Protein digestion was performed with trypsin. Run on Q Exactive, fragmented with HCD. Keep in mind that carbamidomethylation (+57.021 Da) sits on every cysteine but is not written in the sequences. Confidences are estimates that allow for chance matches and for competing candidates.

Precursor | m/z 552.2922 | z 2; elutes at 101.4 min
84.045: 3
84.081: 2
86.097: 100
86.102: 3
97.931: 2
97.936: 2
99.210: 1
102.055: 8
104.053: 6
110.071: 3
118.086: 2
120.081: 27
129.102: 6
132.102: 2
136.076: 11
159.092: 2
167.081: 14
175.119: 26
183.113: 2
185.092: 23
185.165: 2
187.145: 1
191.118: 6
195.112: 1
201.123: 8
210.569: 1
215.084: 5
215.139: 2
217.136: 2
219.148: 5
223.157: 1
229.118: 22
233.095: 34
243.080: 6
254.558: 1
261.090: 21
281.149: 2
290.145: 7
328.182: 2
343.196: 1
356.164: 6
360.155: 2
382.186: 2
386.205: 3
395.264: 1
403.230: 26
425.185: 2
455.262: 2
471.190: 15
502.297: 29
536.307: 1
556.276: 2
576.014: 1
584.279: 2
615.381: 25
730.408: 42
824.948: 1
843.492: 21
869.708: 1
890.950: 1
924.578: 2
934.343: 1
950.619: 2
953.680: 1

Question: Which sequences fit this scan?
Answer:
1. EMIDLVLDR - 99%

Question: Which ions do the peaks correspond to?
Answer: imm(E-H2O) 84.045; imm(L/I) 86.097; a1 102.055; imm(M) 104.053; y1 175.119; int(ID-CO) 201.123; int(ID) 229.118; a2 233.095; b2-H2O 243.080; b2 261.090; y2 290.145; b3-H2O 356.164; y3-NH3 386.205; y3 403.230; b4-H2O 471.190; y4 502.297; b5-H2O 584.279; y5 615.381; y6 730.408; y7 843.492

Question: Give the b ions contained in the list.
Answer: b2.

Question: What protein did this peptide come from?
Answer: Tubulin alpha chain (NEMVEDRAFT_v1g235000, A7S699), residues 113 to 121.